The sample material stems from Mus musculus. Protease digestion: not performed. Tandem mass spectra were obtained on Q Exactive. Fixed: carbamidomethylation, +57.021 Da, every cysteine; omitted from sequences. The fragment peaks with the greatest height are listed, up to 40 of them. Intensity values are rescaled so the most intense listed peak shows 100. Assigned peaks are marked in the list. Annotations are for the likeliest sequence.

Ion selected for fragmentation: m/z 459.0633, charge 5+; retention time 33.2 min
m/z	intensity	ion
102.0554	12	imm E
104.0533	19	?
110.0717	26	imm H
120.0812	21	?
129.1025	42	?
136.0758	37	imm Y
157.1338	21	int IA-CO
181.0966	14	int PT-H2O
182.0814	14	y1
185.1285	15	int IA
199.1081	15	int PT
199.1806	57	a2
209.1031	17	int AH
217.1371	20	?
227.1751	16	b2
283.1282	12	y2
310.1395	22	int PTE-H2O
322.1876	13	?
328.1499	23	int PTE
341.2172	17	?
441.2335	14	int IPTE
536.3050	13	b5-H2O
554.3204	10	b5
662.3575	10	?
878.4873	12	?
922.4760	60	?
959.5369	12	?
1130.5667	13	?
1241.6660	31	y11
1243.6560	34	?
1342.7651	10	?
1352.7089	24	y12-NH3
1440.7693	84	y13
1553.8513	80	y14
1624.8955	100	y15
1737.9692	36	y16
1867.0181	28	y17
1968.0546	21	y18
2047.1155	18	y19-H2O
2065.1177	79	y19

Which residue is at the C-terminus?
It is tyrosine (Y).

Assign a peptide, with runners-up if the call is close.
* LIPTEIALAQHKAHAKSAKTY: 99%

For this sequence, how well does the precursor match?
Against the calculated m/z of 459.0632, the error is +0.2 ppm.

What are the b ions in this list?
b2 and b5.

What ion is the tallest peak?
Ion y15 is the peak at m/z 1624.8955: the last 15 residues (ALAQHKAHAKSAKTY), charge 1+.

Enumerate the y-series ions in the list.
y1, y2, y11, y13, y14, y15, y16, y17, y18 and y19.